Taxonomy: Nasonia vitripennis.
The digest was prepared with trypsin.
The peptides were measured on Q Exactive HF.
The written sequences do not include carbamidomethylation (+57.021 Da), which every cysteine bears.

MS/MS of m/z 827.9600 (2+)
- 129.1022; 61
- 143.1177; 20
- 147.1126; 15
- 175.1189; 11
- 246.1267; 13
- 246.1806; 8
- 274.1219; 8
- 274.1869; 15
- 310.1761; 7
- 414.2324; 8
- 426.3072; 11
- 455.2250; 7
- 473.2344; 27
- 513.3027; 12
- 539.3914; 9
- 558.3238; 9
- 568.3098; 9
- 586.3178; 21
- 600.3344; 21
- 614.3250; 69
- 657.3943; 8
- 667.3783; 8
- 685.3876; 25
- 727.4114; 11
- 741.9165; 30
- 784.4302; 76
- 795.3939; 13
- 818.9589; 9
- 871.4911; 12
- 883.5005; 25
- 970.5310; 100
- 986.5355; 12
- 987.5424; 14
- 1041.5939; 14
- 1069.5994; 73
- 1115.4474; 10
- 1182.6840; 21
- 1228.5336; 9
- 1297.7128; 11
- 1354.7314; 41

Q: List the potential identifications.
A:
1. ATKGDIVSVGLPGGEVR: confident

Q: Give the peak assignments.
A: 175.1189 -> y_1, 274.1869 -> y_2, 414.2324 -> internal-KGDI, 455.2250 -> b_5-H2O, 473.2344 -> b_5, 558.3238 -> a_6, 568.3098 -> b_6-H2O, 586.3178 -> b_6, 614.3250 -> y_6, 657.3943 -> a_7, 667.3783 -> b_7-H2O, 685.3876 -> b_7, 727.4114 -> y_7, 741.9165 -> y_15(2+), 784.4302 -> y_8, 818.9589 -> precursor-H2O(2+), 871.4911 -> b_9, 883.5005 -> y_9, 970.5310 -> y_10, 1041.5939 -> b_11, 1069.5994 -> y_11, 1182.6840 -> y_12, 1297.7128 -> y_13, 1354.7314 -> y_14